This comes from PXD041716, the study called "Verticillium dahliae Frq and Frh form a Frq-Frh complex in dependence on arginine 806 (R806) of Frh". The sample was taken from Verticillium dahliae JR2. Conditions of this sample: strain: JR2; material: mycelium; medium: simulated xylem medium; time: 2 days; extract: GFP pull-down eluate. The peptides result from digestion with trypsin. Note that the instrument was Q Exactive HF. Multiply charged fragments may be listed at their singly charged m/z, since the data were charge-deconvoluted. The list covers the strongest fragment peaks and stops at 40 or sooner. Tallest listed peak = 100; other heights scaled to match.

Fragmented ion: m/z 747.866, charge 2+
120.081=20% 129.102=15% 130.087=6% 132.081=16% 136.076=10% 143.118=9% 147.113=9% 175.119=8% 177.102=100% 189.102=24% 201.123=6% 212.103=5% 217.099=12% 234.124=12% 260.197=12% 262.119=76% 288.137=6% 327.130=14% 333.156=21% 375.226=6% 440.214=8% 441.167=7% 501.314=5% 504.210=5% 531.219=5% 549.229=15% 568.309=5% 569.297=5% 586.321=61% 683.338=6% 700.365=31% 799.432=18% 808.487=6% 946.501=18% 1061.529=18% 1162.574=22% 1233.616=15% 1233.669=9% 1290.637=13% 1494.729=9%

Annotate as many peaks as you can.
147.113: y1+ +K, 260.197: y2+ +L, 375.226: y3+ +D, 586.321: y5+ +PN, 700.365: y6+ +N, 799.432: y7+ +V, 946.501: y8+ +F, 1061.529: y9+ +D, 1162.574: y10+ +T, 1233.616: y11+ +A, 1290.637: y12+ +G, 262.119: b2+ +[Carbamidomethyl]-FG, 333.156: b3+ +A, 549.229: b5+ +TD, 129.102: y1-H2O+, 130.087: y1-NH3+, 568.309: y5-H2O+, 569.297: y5-NH3+, 683.338: y6-NH3+, 531.219: b5-H2O+, 177.102: a1+, 234.124: a2+, 1494.729: precursor+, 212.103: internal NP, 327.130: internal PND, 440.214: internal PNDL, 120.081: immonium F

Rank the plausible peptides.
[Carbamidomethyl]-FGATDFVNPNDLK [0.90]

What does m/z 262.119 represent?
That peak, m/z 262.119, is b2+: the first 2 residues (FG), charge 1+.

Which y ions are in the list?
y1, y2, y3, y5, y6, y7, y8, y9, y10, y11 and y12.